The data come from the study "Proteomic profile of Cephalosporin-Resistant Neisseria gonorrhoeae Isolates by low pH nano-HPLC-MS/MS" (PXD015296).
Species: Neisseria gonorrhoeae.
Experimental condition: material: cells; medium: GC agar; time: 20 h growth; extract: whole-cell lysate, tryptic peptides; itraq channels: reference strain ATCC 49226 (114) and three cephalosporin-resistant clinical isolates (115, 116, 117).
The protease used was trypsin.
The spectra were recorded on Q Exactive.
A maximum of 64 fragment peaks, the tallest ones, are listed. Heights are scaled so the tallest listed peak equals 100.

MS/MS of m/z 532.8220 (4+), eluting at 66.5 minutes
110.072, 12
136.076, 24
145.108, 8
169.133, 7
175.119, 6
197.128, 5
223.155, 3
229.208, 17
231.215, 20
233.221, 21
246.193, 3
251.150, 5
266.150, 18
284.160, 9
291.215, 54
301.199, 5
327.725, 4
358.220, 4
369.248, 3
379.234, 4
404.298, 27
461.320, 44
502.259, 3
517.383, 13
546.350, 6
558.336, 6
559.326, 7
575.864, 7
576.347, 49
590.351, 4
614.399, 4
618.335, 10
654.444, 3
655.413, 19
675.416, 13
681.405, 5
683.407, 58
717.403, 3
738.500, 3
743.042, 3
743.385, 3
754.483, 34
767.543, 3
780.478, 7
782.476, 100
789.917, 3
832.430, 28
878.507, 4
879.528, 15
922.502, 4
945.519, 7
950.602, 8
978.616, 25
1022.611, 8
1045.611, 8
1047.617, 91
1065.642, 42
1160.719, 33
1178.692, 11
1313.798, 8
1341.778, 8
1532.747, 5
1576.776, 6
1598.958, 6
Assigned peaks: 110.072 [imm. H] | 136.076 [imm. Y] | 145.108 [tag ion] | 169.133 [int. VP-CO] | 197.128 [int. VP] | 266.150 [int. PVS-H2O] | 284.160 [int. PVS] | 291.215 [y1] | 404.298 [y2] | 461.320 [y3] | 546.350 [b2] | 558.336 [y4-NH3] | 655.413 [a3] | 683.407 [b3] | 754.483 [a4] | 782.476 [b4] | 879.528 [b5] | 1047.617 [b7-H2O] | 1341.778 [b9]
Peptide call: [iTRAQ4plex]-K[iTRAQ4plex]EHVPVSIYLVNGIK[iTRAQ4plex] - 90%
Modifications: an iTRAQ 4-plex tag on the N-terminus, an iTRAQ 4-plex tag on K1 and an iTRAQ 4-plex tag on K15 | Chemical formula: C91[13C]9H166N23[15N]3O24 | Precursor mass error: -9.0 ppm | Share of listed intensity explained: 55% | Cleavages seen: 8 of 14 | Stretches of unproven order: K1-E2, V6-Y9, L10-N12